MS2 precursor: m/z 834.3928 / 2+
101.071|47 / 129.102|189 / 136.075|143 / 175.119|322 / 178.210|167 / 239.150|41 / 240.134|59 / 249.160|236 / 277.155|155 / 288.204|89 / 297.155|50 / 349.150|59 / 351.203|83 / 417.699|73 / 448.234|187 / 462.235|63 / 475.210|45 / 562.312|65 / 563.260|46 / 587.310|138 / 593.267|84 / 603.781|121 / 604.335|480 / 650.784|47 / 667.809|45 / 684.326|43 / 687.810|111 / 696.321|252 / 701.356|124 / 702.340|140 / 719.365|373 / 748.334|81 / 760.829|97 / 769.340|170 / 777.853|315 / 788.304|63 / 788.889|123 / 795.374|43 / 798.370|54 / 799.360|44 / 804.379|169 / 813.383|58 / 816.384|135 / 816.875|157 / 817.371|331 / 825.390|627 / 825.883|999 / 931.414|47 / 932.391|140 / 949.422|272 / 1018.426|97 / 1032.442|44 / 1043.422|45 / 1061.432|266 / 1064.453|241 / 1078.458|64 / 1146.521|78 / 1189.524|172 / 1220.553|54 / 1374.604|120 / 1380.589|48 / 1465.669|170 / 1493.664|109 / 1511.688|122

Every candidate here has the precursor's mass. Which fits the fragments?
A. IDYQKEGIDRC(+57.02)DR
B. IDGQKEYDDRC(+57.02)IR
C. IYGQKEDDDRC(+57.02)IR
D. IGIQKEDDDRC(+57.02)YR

C = IYGQKEDDDRC(+57.02)IR. b and y ions matched to peaks: 4 for A, 13 for B, 18 for C and 4 for D.

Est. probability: 99%
Peak assignments:
  101.071 imm Q
  136.075 imm Y
  175.119 y1
  249.160 a2
  277.155 b2
  288.204 y2
  349.150 internal-YGQ
  417.699 b7^2+
  448.234 y3
  462.235 b4
  587.310 y4-NH3
  603.781 y9^2+
  604.335 y4
  667.809 y10^2+
  687.810 y11-NH3^2+
  696.321 y11^2+
  701.356 b6-H2O
  702.340 b6-NH3
  719.365 b6
  769.340 y12-NH3^2+
  777.853 y12^2+
  816.384 b7-H2O
  817.371 b7-NH3
  825.390 precursor-H2O^2+
  825.883 precursor-NH3^2+
  931.414 b8-H2O
  932.391 b8-NH3
  949.422 b8
  1061.432 y8-NH3
  1064.453 b9
  1078.458 y8
  1189.524 y9-NH3
  1220.553 b10
  1374.604 y11-NH3
  1380.589 b11
  1465.669 a12
  1493.664 b12